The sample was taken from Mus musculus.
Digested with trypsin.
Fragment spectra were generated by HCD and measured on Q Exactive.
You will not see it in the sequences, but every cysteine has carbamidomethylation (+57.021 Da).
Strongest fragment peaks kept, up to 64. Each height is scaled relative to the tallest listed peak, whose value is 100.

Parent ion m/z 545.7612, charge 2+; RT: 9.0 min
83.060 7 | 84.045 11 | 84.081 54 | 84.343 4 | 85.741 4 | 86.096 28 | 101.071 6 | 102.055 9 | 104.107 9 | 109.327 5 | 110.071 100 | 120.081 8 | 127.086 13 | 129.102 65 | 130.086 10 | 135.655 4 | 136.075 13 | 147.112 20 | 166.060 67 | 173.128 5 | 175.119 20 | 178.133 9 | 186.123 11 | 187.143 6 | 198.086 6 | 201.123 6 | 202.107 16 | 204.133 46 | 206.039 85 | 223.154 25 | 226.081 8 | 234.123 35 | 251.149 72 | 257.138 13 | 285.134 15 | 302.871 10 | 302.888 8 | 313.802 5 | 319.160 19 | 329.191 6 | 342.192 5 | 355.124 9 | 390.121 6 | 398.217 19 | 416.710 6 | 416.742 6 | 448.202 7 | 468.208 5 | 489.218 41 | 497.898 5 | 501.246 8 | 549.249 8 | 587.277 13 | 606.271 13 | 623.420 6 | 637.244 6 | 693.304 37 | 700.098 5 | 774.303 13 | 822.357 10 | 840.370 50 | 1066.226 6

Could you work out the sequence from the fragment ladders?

A neutral mass of 1089.508 Da follows from the precursor at m/z 545.7612 with charge 2+.

Beginning at water plus a proton (19.018), read the y ions from the C-terminus:
y1 147.112: +128.094 = K
y2 204.133: +57.021 = G
y3 319.160: +115.027 = D
y4 448.202: +129.042 = E
y5 549.249: +101.047 = T
y6 606.271: +57.022 = G
y7 693.304: +87.033 = S
y8 840.370: +147.066 = F
Between the last y ion and the whole peptide (MH+): 250.15 = a gap, perhaps H + L/I

b ladder, starting at 1.007 for a proton, read from the N-terminus:
b2 251.149: +250.142 = a gap, perhaps H + L/I
b3 398.217: +147.068 = F

These singly charged ions give only part of the sequence: [gap 250.142]FSGTEDGK.

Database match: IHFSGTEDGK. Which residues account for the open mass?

IH weighs 250.143, for the gap of 250.142.
Peptide mass: 1089.509 Da (calculated).

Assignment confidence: 0.99
Annotated peaks:
147.11 y1
204.13 y2
319.16 y3
448.20 y4
549.25 y5
606.27 y6
693.30 y7
840.37 y8
489.22 y9 2+
251.15 b2
398.22 b3
129.10 y1-H2O
130.09 y1-NH3
186.12 y2-H2O
822.36 y8-H2O
223.15 a2
257.14 internal HF-CO
285.13 internal HF
84.05 imm. E-H2O
84.08 imm. K-NH3
86.10 imm. L/I
102.06 imm. E
110.07 imm. H
120.08 imm. F